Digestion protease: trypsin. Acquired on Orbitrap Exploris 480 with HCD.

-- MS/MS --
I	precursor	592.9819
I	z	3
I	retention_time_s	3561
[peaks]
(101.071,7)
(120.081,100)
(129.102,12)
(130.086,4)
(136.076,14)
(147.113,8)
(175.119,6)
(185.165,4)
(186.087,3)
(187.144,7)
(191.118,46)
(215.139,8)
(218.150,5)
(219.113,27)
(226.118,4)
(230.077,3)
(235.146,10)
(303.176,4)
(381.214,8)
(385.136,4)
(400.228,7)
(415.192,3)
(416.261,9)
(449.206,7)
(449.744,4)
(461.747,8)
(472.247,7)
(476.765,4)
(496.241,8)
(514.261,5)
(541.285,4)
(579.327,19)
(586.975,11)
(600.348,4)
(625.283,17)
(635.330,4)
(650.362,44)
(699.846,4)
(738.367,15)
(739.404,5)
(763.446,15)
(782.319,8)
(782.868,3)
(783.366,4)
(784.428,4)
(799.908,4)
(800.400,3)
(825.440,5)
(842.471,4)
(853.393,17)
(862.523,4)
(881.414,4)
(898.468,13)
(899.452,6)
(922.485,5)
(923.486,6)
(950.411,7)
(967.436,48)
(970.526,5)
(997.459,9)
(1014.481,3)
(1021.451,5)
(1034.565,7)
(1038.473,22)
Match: QGDTVNKGDVIAYIQR
Assignment confidence: 99%
Mods: none; Formula: C76H125N23O26; Explained intensity: 26%; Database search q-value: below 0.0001; Measured neutral mass: 1775.924 Da; Order taken from the database: Q1-G2, D3-K7
Fragment annotation: [(175.12, "y1 +R"), (303.18, "y2 +Q"), (416.26, "y3 +I"), (579.33, "y4 +Y"), (650.36, "y5 +A"), (763.45, "y6 +I"), (862.52, "y7 +V"), (1034.57, "y9 +GD"), (186.09, "b2 +QG"), (800.40, "b8"), (1014.48, "b10 +DV"), (385.14, "b4-NH3"), (783.37, "b8-NH3"), (449.21, "b9-H2O^2"), (997.46, "b10-NH3"), (101.07, "a1"), (586.98, "precursor-H2O^3"), (415.19, "internal-NKGD"), (136.08, "imm. Y")]
Probably co-isolated: FANDLEDYAK, charge 2, m/z 593.27; its peaks: y1 147.11, y2 218.15, b2 219.11, y3 381.21, y4 496.24, y5 625.28, y6 738.37, y7 853.39, y8 967.44, y9 1038.47